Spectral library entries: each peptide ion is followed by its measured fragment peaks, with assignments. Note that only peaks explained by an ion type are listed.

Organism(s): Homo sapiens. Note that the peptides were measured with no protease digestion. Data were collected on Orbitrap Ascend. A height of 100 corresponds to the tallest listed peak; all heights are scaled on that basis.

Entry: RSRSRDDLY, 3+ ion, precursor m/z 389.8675
```text
- 136.076 -- 20 = imm(Y)
- 182.081 -- 7 = y1
- 200.625 -- 2 = b3²⁺
- 244.142 -- 2 = b2
- 313.679 -- 2 = b5-NH3²⁺
- 322.190 -- 2 = b5²⁺
- 379.706 -- 2 = b6²⁺
- 437.222 -- 2 = b7²⁺
- 741.376 -- 5 = b6-NH3
- 758.401 -- 24 = b6
- 856.402 -- 56 = b7-NH3
- 873.429 -- 89 = b7
- 969.489 -- 8 = b8-NH3
- 1167.586 -- 100 = p
```
Estimated probability: 0.99

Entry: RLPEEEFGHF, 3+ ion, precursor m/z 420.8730
```text
- 110.071 -- 38 = imm(H)
- 120.081 -- 95 = imm(F)
- 166.087 -- 14 = y1
- 242.198 -- 22 = a2
- 270.193 -- 100 = b2
- 303.145 -- 38 = y2
- 342.157 -- 23 = y3-H2O
- 360.167 -- 24 = y3
- 468.294 -- 21 = a4
- 496.289 -- 74 = b4
- 507.236 -- 27 = y4
- 597.335 -- 20 = a5
- 618.269 -- 20 = y5-H2O
- 625.330 -- 56 = b5
- 754.375 -- 11 = b6
```
Estimated probability: 0.99

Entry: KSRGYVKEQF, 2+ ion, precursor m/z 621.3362
```text
- 276.135 -- 3 = y2-H2O
- 277.119 -- 2 = y2-NH3
- 294.145 -- 1 = y2
- 410.246 -- 1 = b7²⁺
- 551.283 -- 1 = y4
- 592.323 -- 1 = b5
- 612.332 -- 3 = p-H2O²⁺
- 663.395 -- 2 = a6
- 691.389 -- 4 = b6
- 819.485 -- 7 = b7
- 920.530 -- 2 = a8
- 930.517 -- 6 = b8-H2O
- 948.526 -- 10 = b8
- 1059.560 -- 6 = b9-NH3
- 1076.585 -- 14 = b9
- 1113.573 -- 1 = y9
- 1241.664 -- 100 = p
```
Estimated probability: 0.99